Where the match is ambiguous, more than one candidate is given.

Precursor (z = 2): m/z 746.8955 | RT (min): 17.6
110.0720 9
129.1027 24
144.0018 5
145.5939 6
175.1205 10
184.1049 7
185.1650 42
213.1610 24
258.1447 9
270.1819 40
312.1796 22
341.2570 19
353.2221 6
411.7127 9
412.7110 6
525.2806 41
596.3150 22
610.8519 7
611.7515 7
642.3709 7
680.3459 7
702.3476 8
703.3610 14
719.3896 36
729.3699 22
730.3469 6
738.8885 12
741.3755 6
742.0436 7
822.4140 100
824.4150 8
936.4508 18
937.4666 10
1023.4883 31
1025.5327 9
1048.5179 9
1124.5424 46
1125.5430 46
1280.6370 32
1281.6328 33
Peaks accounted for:
y1 +R 175.1205
y5 525.2806
y6 +A 596.3150
y8 +PE 822.4140
y8^2+ 411.7127
y9 +N 936.4508
y10 +S 1023.4883
y11 +T 1124.5424
y13 +GV 1280.6370
b2 +VI 213.1610
b3 +G 270.1819
b11-NH3 1048.5179
a2 185.1650
internal GVT 258.1447
y11 isotope 1125.5430
y13 isotope 1281.6328
Rank 1: VIGVTSNPEAPVN(-17.03)GR
Posterior probability: 70%
Measured neutral mass: 1491.776 Da

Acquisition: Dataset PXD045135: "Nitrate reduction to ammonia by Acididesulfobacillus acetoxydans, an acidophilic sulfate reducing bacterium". Derived from Acididesulfobacillus acetoxydans. Experimental condition: strain: DSM 29876; material: cells; medium: anoxic basal medium with glycerol and yeast extract; time: mid-exponential phase; treatment: nitrate as electron acceptor (20 mM nitrate). The proteins had been digested by trypsin. The spectra come from Orbitrap Exploris 480, and fragmentation was by HCD.